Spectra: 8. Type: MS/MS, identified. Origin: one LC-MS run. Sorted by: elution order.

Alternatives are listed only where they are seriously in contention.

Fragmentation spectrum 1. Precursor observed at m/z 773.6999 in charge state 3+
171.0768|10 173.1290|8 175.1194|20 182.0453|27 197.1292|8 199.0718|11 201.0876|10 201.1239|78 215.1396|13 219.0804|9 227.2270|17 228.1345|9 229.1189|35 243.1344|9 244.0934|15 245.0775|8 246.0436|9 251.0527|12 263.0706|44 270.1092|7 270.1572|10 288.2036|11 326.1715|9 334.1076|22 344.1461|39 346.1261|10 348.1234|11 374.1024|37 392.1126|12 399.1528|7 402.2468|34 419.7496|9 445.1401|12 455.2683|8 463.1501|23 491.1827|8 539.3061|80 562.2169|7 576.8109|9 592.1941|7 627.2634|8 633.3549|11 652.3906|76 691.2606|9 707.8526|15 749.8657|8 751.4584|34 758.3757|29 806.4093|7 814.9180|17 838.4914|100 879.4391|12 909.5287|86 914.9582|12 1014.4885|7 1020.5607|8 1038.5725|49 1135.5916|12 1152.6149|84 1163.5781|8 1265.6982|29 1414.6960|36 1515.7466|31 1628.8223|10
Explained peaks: y1+ +R at 175.1194, y2+ +L at 288.2036, y3+ +N at 402.2468, y4+ +H at 539.3061, y4++ at 270.1572, y5+ +L at 652.3906, y6+ +V at 751.4584, y7+ +S at 838.4914, y7++ at 419.7496, y8+ +A at 909.5287, y8++ at 455.2683, y9+ +E at 1038.5725, y10+ +N at 1152.6149, y10++ at 576.8109, y11+ +L at 1265.6982, y11++ at 633.3549, y12+ +C[+45.9877] at 1414.6960, y12++ at 707.8526, y13+ +T at 1515.7466, y13++ at 758.3757, y14+ +L at 1628.8223, y14++ at 814.9180, y15++ +E at 879.4391, y16++ +A at 914.9582, b2+ +VE at 229.1189, b3+ +D at 344.1461, b4+ +M[+15.9949] at 491.1827, b5+ +A at 562.2169, b6+ +E at 691.2606, y9-H2O+ at 1020.5607, y10-NH3+ at 1135.5916, y13-NH3++ at 749.8657, y14-NH3++ at 806.4093, b6-CH4SO+ at 627.2634, a2+ at 201.1239, LT-H2O internal at 197.1292, AE internal at 201.0876, LT internal at 215.1396, M[+15.9949]A internal at 219.0804, LN internal at 228.1345, EL internal at 243.1344, NE internal at 244.0934, ED internal at 245.0775, TC[+45.9877] internal at 251.0527, DM[+15.9949] internal at 263.0706, DM[+15.9949]A internal at 334.1076, M[+15.9949]AE internal at 348.1234, EDM[+15.9949]-H2O internal at 374.1024, EDM[+15.9949] internal at 392.1126, EDM[+15.9949]A internal at 463.1501
Best hit: VEDM[+15.9949]AELTC[+45.9877]LNEASVLHNLR, 90%

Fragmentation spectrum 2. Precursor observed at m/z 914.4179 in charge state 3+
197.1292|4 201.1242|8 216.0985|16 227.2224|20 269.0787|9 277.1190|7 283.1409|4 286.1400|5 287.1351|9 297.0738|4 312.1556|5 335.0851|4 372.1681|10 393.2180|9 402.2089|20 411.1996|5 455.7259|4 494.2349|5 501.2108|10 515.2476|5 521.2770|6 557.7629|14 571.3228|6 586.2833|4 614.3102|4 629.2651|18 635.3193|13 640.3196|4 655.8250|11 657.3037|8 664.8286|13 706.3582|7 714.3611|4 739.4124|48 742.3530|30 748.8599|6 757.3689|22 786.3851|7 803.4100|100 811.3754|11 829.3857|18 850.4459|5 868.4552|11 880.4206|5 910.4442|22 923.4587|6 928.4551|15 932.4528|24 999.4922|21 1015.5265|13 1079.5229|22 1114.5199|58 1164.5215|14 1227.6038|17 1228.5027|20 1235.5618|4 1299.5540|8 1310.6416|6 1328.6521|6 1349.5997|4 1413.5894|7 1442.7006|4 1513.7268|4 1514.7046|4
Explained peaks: y3+ +M[+15.9949]VK at 393.2180, y4+ +Q at 521.2770, y5+ +N at 635.3193, y6+ +A at 706.3582, y7+ +P at 803.4100, y7++ at 402.2089, y8+ +E at 932.4528, y9+ +F at 1079.5229, y11+ +AC[+45.9877] at 1299.5540, y12+ +N at 1413.5894, b3+ +AYH at 372.1681, b4+ +E at 501.2108, b5+ +Q at 629.2651, b6+ +L at 742.3530, b7+ +S at 829.3857, b8+ +V at 928.4551, b9+ +A at 999.4922, b10+ +D at 1114.5199, b10++ at 557.7629, b11+ +I at 1227.6038, b11++ at 614.3102, b12+ +T at 1328.6521, b12++ at 664.8286, b13+ +N at 1442.7006, b14+ +A at 1513.7268, b14++ at 757.3689, y5-CH4SO+ at 571.3228, y7-CH4SO+ at 739.4124, y7-NH3+ at 786.3851, y8-CH4SO+ at 868.4552, y9-CH4SO+ at 1015.5265, y10-CH4SO+ at 1164.5215, y11-CH4SO+ at 1235.5618, y12-CH4SO+ at 1349.5997, b7-H2O+ at 811.3754, b8-H2O+ at 910.4442, b8-H2O++ at 455.7259, b12-H2O+ at 1310.6416, b12-H2O++ at 655.8250, b14-NH3++ at 748.8599, a6+ at 714.3611, LS internal at 201.1242, TN internal at 216.0985, C[+45.9877]F-CO internal at 269.0787, FE internal at 277.1190, PAN internal at 283.1409, VAD internal at 286.1400, TNA internal at 287.1351, C[+45.9877]F internal at 297.0738, NAC[+45.9877] internal at 335.0851, PANQ internal at 411.1996, PANQM[+15.9949]V internal at 657.3037
Best hit: AYHEQLSVADITNAC[+45.9877]FEPANQM[+15.9949]VK, 90%

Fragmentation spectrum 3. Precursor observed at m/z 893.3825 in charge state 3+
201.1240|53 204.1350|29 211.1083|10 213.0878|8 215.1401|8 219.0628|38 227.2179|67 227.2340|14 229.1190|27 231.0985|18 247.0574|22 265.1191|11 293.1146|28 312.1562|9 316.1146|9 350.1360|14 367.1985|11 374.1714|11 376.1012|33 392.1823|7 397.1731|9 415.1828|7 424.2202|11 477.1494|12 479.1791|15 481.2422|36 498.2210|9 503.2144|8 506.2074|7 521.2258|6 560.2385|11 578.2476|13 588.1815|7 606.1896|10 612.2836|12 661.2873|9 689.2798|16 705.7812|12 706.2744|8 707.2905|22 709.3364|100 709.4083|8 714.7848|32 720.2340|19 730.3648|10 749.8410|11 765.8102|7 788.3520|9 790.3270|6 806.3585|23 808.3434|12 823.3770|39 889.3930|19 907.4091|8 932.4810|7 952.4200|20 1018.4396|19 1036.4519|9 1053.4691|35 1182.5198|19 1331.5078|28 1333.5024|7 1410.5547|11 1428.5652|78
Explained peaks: y2+ +GK at 204.1350, y3+ +Y at 367.1985, y4+ +G at 424.2202, y5+ +G at 481.2422, y6+ +M at 612.2836, y7+ +P at 709.3364, y8+ +N at 823.3770, y9+ +E at 952.4200, y10+ +T at 1053.4691, y11+ +E at 1182.5198, y12+ +C[+45.9877] at 1331.5078, y13+ +P at 1428.5652, y13++ at 714.7848, b2+ +EV at 229.1190, b3+ +Y at 392.1823, b4+ +E at 521.2258, b5+ +G at 578.2476, b6+ +E at 707.2905, b7+ +V at 806.3585, b8+ +T at 907.4091, b9+ +E at 1036.4519, y13-H2O+ at 1410.5547, y13-H2O++ at 705.7812, y13-NH3++ at 706.2744, b2-H2O+ at 211.1083, b3-H2O+ at 374.1714, b4-H2O+ at 503.2144, b5-H2O+ at 560.2385, b6-H2O+ at 689.2798, b7-H2O+ at 788.3520, b8-H2O+ at 889.3930, b9-H2O+ at 1018.4396, a2+ at 201.1240, TE-H2O internal at 213.0878, LT internal at 215.1401, PC[+45.9877]-CO internal at 219.0628, TE internal at 231.0985, PC[+45.9877] internal at 247.0574, YE-CO internal at 265.1191, YE internal at 293.1146, EGE internal at 316.1146, YEG internal at 350.1360, PC[+45.9877]E internal at 376.1012, EGEV internal at 415.1828, TPC[+45.9877]E internal at 477.1494, YEGE internal at 479.1791, PMGGY internal at 506.2074, PC[+45.9877]ETE internal at 606.1896, PC[+45.9877]ETEN internal at 720.2340
Best hit: EVYEGEVTELTPC[+45.9877]ETENPMGGYGK, 90%

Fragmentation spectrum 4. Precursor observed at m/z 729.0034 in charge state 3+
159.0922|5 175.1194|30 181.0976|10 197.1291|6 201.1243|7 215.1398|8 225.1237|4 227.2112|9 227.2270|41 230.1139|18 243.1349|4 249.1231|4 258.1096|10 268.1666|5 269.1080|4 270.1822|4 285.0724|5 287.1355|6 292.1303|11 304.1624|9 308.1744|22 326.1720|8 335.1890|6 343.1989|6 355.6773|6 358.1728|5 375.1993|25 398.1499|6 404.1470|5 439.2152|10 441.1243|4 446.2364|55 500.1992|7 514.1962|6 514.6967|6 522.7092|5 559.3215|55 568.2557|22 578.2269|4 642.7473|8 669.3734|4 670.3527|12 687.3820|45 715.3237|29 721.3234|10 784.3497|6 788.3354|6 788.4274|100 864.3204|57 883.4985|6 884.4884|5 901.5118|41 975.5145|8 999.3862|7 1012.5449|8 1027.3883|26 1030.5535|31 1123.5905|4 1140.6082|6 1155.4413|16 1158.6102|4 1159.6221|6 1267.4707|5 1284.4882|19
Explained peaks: y1+ +R at 175.1194, y2+ +E at 304.1624, y3+ +A at 375.1993, y4+ +A at 446.2364, y5+ +L at 559.3215, y6+ +Q at 687.3820, y7+ +T at 788.4274, y8+ +L at 901.5118, y9+ +E at 1030.5535, y10+ +Q at 1158.6102, b3+ +VAH at 308.1744, b4+ +M at 439.2152, b5+ +E at 568.2557, b6+ +F at 715.3237, b7+ +C[+45.9877] at 864.3204, b8+ +Y at 1027.3883, b8++ at 514.1962, b9+ +Q at 1155.4413, b9++ at 578.2269, b10+ +E at 1284.4882, b10++ at 642.7473, y2-NH3+ at 287.1355, y3-NH3+ at 358.1728, y6-H2O+ at 669.3734, y6-NH3+ at 670.3527, y6-H2O++ at 335.1890, y8-H2O+ at 883.4985, y8-NH3+ at 884.4884, y9-H2O+ at 1012.5449, y10-H2O+ at 1140.6082, b10-NH3+ at 1267.4707, a8+ at 999.3862, LT-H2O internal at 197.1291, LT internal at 215.1398, EL-H2O internal at 225.1237, TQ internal at 230.1139, EL internal at 243.1349, QE internal at 258.1096, HM internal at 269.1080, YQ internal at 292.1303, LTQ internal at 343.1989, HME internal at 398.1499, C[+45.9877]YQ internal at 441.1243, b8++ isotope at 514.6967
Best hit: VAHMEFC[+45.9877]YQELTQLAAER, 90%

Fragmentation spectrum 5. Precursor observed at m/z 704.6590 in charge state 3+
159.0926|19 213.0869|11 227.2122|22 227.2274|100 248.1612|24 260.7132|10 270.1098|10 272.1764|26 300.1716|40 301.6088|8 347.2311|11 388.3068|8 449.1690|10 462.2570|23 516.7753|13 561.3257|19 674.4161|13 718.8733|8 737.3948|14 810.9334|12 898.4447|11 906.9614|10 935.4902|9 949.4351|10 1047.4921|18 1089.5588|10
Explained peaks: y2+ +TK at 248.1612, y3+ +V at 347.2311, y4+ +D at 462.2570, y5+ +V at 561.3257, y6+ +L at 674.4161, y8+ +NM[+15.9949] at 935.4902, y9++ +P at 516.7753, y10+ +G at 1089.5588, b2+ +IW at 300.1716, b3+ +C[+45.9877] at 449.1690, a2+ at 272.1764, PD internal at 213.0869, GPD internal at 270.1098, immonium W at 159.0926
Best hit: IWC[+45.9877]FGPDGTGPNM[+15.9949]LVDVTK, 90%

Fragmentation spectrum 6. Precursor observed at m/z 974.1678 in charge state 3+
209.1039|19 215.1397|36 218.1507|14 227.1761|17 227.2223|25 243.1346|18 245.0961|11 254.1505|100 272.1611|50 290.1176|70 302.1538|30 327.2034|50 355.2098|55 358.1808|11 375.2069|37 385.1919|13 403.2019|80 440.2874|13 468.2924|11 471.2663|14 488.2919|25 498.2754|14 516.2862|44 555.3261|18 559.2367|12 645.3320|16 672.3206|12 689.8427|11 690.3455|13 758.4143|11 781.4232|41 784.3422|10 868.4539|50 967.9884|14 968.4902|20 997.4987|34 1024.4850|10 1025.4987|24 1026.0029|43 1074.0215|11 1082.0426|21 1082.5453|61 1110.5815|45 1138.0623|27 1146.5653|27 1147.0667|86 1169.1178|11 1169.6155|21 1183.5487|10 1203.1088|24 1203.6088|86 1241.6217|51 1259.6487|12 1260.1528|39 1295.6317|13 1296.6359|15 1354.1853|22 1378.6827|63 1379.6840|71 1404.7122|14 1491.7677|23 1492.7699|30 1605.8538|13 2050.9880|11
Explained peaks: y2+ +AK at 218.1507, y3+ +H at 355.2098, y4+ +L at 468.2924, y5+ +S at 555.3261, y7+ +PE at 781.4232, y8+ +S at 868.4539, y9+ +E at 997.4987, y10+ +L at 1110.5815, y11+ +M at 1241.6217, y12+ +H at 1378.6827, y12++ at 689.8427, y13+ +L at 1491.7677, y17++ at 967.9884, y18++ +D at 1025.4987, y19++ +I at 1082.0426, y20++ +E at 1146.5653, y21++ +L at 1203.1088, y22++ +L at 1259.6487, b2+ +IT at 215.1397, b3+ +G at 272.1611, b4+ +M at 403.2019, b5+ +L at 516.2862, b7+ +LE at 758.4143, y20-NH3++ at 1138.0623, b3-H2O+ at 254.1505, b4-H2O+ at 385.1919, b5-H2O+ at 498.2754, a4+ at 375.2069, a5+ at 488.2919, precursor-NH3+++ at 968.4902, HA internal at 209.1039, LL internal at 227.1761, LE internal at 243.1346, TGM internal at 290.1176, GML internal at 302.1538, y12++ isotope at 690.3455, y18++ isotope at 1026.0029, y12+ isotope at 1379.6840, y13+ isotope at 1492.7699
Best hit: ITGMLLEIDNSELLHMLESPESLHAK, 99%
PTMs: none

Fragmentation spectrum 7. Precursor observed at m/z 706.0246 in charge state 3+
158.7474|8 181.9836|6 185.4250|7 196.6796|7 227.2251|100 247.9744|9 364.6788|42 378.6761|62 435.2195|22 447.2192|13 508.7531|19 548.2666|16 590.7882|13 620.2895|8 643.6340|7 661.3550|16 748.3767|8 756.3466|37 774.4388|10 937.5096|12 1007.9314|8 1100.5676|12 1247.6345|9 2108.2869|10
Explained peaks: y5+ at 447.2192, y6+ +T at 548.2666, y7+ +L at 661.3550, y8+ +L at 774.4388, y9+ +Y at 937.5096, y10+ +Y at 1100.5676, y11+ +F at 1247.6345, b6+ at 756.3466, b6++ at 378.6761, b7++ +I at 435.2195, b8++ +F at 508.7531
Best hit: DERAFHIFYYLLTGAGDK, 90%
PTMs: none

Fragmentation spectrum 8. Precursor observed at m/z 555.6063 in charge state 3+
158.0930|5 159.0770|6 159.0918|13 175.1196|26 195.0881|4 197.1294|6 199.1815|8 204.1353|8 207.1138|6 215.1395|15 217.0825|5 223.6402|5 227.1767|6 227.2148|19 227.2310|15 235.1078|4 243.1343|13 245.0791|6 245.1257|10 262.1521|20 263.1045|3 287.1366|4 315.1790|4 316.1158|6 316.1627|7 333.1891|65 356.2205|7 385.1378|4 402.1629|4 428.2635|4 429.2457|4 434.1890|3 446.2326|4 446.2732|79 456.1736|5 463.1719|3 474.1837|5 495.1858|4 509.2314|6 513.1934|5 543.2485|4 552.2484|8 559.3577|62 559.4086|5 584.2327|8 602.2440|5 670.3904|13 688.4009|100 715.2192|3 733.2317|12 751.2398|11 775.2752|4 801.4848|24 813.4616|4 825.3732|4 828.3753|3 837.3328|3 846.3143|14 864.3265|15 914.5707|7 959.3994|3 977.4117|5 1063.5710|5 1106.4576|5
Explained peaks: y1+ +R at 175.1196, y2+ +S at 262.1521, y3+ +A at 333.1891, y4+ +L at 446.2732, y4++ at 223.6402, y5+ +I at 559.3577, y6+ +E at 688.4009, y7+ +I at 801.4848, y8+ +L at 914.5707, y9+ +C[+45.9877] at 1063.5710, b4+ at 287.1366, b5+ +D at 402.1629, b7+ +EA at 602.2440, b8+ +C[+45.9877] at 751.2398, b9+ +L at 864.3265, b10+ +I at 977.4117, b11+ +E at 1106.4576, y2-NH3+ at 245.1257, y3-H2O+ at 315.1790, y3-NH3+ at 316.1627, y4-H2O+ at 428.2635, y4-NH3+ at 429.2457, y6-H2O+ at 670.3904, b6-H2O+ at 513.1934, b7-H2O+ at 584.2327, b8-H2O+ at 733.2317, b9-H2O+ at 846.3143, b10-H2O+ at 959.3994, a3+ at 158.0930, GT internal at 159.0770, LI-CO internal at 199.1815, IE-CO internal at 215.1395, TD internal at 217.0825, LI internal at 227.1767, IE internal at 243.1343, DE internal at 245.0791, DEA internal at 316.1158, LIE internal at 356.2205, EAC[+45.9877]L internal at 463.1719
Best hit: GAGTDEAC[+45.9877]LIEILASR, 90%

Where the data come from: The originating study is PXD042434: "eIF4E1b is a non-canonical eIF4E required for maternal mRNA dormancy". The material is from Danio rerio. Digested with trypsin. Dissociation method: HCD.